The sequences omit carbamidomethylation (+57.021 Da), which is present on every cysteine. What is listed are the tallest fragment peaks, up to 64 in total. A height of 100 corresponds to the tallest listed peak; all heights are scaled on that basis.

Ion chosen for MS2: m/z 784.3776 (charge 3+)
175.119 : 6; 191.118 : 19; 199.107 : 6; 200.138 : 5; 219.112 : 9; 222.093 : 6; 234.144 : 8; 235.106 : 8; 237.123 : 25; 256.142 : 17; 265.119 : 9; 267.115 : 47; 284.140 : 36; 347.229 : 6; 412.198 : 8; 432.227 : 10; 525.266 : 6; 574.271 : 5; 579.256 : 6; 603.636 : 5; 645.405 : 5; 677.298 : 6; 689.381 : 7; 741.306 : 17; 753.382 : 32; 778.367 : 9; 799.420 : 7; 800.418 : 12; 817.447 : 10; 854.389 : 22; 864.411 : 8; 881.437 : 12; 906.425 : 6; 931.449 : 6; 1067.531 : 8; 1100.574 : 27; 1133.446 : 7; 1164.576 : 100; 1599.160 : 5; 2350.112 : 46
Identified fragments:
- 191.118: a2
- 219.112: b2
- 234.144: y2
- 235.106: int SF
- 256.142: int PW-CO
- 284.140: int PW
- 347.229: y3
- 412.198: int PWQ
- 525.266: y9-H2O++
- 574.271: y10-NH3++
- 689.381: y7-CH4SO
- 741.306: b6
- 753.382: y7
- 778.367: precursor-H2O+++
- 817.447: y8-CH4SO
- 854.389: b7
- 864.411: y8-NH3
- 881.437: y8
- 1067.531: y9
- 1100.574: y10-CH4SO
- 1164.576: y10
Candidates: {"AFCSFQIYAVPWQGTM(ox)TLSK": 0.90}
Molecular formula: C108H159N25O30S2; Theoretical neutral mass: 2350.1126 Da; Precursor mass error: -0.7 ppm; Explained intensity: 62%; From protein: Cystatin-C (CST3, P01034); Residues: 121-140; Species: Homo sapiens; Order taken from the database: A1-F2, C3-Q6, Y8-V10, G14-T17, S19-K20

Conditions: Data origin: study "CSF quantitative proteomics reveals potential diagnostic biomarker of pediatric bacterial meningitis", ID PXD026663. Sample origin: Homo sapiens. Sample details: material: cerebrospinal fluid. Protease for the digest: trypsin. What were the spectra measured on? Q Exactive. Processing: isotope clusters collapsed and converted to charge 1; other peaks left as measured.